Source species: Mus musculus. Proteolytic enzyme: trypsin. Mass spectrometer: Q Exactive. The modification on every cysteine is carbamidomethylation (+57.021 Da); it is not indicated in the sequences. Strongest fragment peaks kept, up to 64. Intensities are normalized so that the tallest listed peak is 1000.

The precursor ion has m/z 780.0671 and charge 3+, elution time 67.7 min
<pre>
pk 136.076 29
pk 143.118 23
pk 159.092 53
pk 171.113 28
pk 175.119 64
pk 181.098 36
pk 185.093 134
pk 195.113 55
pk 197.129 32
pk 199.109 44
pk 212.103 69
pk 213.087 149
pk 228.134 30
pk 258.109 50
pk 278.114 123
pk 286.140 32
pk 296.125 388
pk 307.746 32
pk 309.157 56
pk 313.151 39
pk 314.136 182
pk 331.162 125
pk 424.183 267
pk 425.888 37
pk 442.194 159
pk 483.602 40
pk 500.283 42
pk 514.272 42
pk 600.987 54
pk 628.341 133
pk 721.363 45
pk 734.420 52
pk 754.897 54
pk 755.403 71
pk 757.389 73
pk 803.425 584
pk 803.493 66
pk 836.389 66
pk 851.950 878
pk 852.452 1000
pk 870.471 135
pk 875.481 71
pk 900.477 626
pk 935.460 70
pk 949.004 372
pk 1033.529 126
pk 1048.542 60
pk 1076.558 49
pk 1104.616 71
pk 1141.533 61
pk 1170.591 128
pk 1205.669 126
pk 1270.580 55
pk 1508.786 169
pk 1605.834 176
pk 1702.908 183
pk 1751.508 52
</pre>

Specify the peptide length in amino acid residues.
The peptide is 20 residues long.

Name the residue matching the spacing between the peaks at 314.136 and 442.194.
Gap 128.058: glutamine (Q), residue mass 128.059.

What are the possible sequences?
DPTQPPPPPLQHYLEQPVER (prob. 99%)

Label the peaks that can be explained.
175.12,y1
500.28,y4
628.34,y5
757.39,y6
870.47,y7
1033.53,y8
1170.59,y9
1508.79,y12
754.90,y12^2+
1605.83,y13
803.43,y13^2+
1702.91,y14
851.95,y14^2+
900.48,y15^2+
949.00,y16^2+
213.09,b2
314.14,b3
442.19,b4
852.45,y7-18
296.13,b3-18
424.18,b4-18
185.09,a2
286.14,a3
171.11,PT-28 internal
181.10,PT-18 internal
195.11,PP internal
197.13,PV internal
199.11,PT internal
258.11,EQ internal
136.08,imm Y
755.40,y12^2+ M+1

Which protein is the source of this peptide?
Obscurin (Obscn, A2AAJ9), residues 6765 to 6784.

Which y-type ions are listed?
y1, y4, y5, y6, y7, y8, y9, y12, y13, y14, y15 and y16.

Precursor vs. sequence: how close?
Theoretical m/z 780.0657; mass error +1.8 ppm.